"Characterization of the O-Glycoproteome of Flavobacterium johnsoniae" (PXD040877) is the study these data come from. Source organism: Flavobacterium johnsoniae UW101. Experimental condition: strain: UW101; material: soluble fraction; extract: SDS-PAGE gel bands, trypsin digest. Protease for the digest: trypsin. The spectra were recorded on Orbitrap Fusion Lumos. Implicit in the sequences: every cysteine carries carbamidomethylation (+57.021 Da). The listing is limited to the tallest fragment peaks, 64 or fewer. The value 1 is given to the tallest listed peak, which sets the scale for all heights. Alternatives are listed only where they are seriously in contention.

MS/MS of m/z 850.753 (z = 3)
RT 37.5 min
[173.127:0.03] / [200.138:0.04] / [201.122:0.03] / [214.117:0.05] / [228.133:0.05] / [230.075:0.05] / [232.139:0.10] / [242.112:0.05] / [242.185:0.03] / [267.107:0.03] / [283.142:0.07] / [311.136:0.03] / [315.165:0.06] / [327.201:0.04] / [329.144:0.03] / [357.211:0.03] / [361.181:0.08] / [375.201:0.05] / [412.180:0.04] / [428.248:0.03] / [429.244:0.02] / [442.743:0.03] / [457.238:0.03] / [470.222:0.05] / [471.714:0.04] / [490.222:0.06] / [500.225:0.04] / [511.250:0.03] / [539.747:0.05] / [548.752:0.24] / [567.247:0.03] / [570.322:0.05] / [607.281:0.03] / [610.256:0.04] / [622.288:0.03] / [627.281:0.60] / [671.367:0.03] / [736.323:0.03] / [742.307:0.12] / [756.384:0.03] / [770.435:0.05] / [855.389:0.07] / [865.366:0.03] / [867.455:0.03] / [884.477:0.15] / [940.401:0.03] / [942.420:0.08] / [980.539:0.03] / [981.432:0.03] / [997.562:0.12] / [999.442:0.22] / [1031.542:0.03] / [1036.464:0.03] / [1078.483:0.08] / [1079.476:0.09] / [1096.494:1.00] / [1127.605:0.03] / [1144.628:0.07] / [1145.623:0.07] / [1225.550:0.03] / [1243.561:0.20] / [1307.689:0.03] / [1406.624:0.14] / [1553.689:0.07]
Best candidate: IKDNVTVNLFYFPGSLDHEEGR (0.99)
Mods: none; Calculated monoisotopic mass: 2549.2551 Da; Bond coverage: 18 of 21; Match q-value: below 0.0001; Source protein: Uncharacterized protein (Fjoh_0278, A5FNA1); Location: 45-66; Taxon: Flavobacterium johnsoniae; Residues the ladder does not order: I1-K2, N4-V5, G21-R22
What each peak is: int VT-CO = 173.127, int NL-CO = 200.138, int VT = 201.122, int NV = 214.117, int NL = 228.133, int DN = 230.075, y2 = 232.139, int PGS = 242.112, b2 = 242.185, int HE = 267.107, int FY-CO = 283.142, int FY = 311.136, int NVT = 315.165, int VNL = 327.201, int DNV = 329.144, b3 = 357.211, y3 = 361.181, int NLF = 375.201, int TVNL = 428.248, b8++ = 442.743, int KDNV = 457.238, int PGSLD = 470.222, y8++ = 471.714, y4 = 490.222, y9++ = 500.225, y10-H2O++ = 539.747, y10++ = 548.752, b5 = 570.322, int PGSLDH = 607.281, y5-NH3 = 610.256, y11++ = 622.288, y5 = 627.281, b6 = 671.367, y6 = 742.307, b7 = 770.435, y7 = 855.389, b8-NH3 = 867.455, b8 = 884.477, y8 = 942.420, b9-NH3 = 980.539, y9-H2O = 981.432, b9 = 997.562, y9 = 999.442, y10-H2O = 1078.483, y10-NH3 = 1079.476, y10 = 1096.494, b10-NH3 = 1127.605, b10 = 1144.628, b10 isotope = 1145.623, y11-H2O = 1225.550, y11 = 1243.561, b11 = 1307.689, y12 = 1406.624, y13 = 1553.689